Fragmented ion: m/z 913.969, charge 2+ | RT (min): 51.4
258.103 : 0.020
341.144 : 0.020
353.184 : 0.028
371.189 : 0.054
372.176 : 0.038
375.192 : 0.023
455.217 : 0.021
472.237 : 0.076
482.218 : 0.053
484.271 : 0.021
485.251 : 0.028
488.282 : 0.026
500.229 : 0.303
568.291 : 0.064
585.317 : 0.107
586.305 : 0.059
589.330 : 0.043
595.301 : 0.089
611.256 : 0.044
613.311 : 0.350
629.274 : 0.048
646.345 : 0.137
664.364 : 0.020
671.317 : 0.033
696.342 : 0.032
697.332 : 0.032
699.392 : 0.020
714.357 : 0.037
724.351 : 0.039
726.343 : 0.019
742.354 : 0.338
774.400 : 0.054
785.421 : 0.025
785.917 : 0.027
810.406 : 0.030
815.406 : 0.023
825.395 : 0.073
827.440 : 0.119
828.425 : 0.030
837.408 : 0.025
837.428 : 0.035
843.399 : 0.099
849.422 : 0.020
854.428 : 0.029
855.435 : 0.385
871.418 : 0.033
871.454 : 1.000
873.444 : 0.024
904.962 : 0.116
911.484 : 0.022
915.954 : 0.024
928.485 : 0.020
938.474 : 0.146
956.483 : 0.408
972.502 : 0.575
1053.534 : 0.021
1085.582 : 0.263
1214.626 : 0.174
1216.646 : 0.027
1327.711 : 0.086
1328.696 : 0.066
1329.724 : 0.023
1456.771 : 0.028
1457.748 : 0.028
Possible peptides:
#1 AGELELELTPQGTLAER, 99%
Formula: C78H131N21O29 | Intensity explained: 83% | Bonds covered: 12 of 16 | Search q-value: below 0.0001 | Neutral mass: 1825.923 Da | Residues the ladder does not order: A1-E3, A15-R17
Ion assignments: 258.10 -> b3, 371.19 -> b4, 375.19 -> y3, 472.24 -> a5, 482.22 -> b5-H2O, 488.28 -> y4, 500.23 -> b5, 585.32 -> a6, 589.33 -> y5, 595.30 -> b6-H2O, 613.31 -> b6, 646.35 -> y6, 664.36 -> y12++, 714.36 -> a7, 724.35 -> b7-H2O, 742.35 -> b7, 774.40 -> y7, 785.42 -> y14++, 785.92 -> y14++ iso1, 827.44 -> a8, 837.43 -> b8-H2O, 854.43 -> y8-NH3, 855.44 -> b8, 871.45 -> y8, 904.96 -> precursor-H2O++, 928.49 -> a9, 938.47 -> b9-H2O, 956.48 -> b9, 972.50 -> y9, 1053.53 -> b10, 1085.58 -> y10, 1214.63 -> y11, 1327.71 -> y12

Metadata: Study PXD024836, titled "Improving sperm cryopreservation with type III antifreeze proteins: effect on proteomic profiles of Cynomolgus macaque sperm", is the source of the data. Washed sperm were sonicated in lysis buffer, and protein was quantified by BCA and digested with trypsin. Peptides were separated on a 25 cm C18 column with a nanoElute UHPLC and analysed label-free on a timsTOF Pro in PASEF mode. The sample: organism: Macaca fascicularis; material: sperm. Proteolytic enzyme: trypsin. Mass spectrometer used: timsTOF Pro.